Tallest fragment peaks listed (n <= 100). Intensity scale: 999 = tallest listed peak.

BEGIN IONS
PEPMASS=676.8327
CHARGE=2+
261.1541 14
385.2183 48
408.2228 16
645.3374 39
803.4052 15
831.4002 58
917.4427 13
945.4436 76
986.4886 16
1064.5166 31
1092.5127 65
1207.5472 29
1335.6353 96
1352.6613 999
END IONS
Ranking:
1. RVEPYGENFNK | firm
Modifications: none; Calculated mass: 1351.6521 Da; Precursor mass error: -0.9 ppm; Matched intensity: 91%; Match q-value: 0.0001; Species: Homo sapiens; Neutral mass: 1351.651 Da
Peak identities: y2 (261.1541) | y3 (408.2228) | b3 (385.2183) | b5 (645.3374) | b7 (831.4002) | b8 (945.4436) | b9 (1092.5127) | a7 (803.4052) | a8 (917.4427) | a9 (1064.5166) | p (1352.6613)

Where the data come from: Sample species: Homo sapiens. Digestion protease: trypsin. MS/MS acquired on timsTOF Pro. These are deconvoluted peaks, so an ion of higher charge, the precursor included, can appear at its 1+ m/z.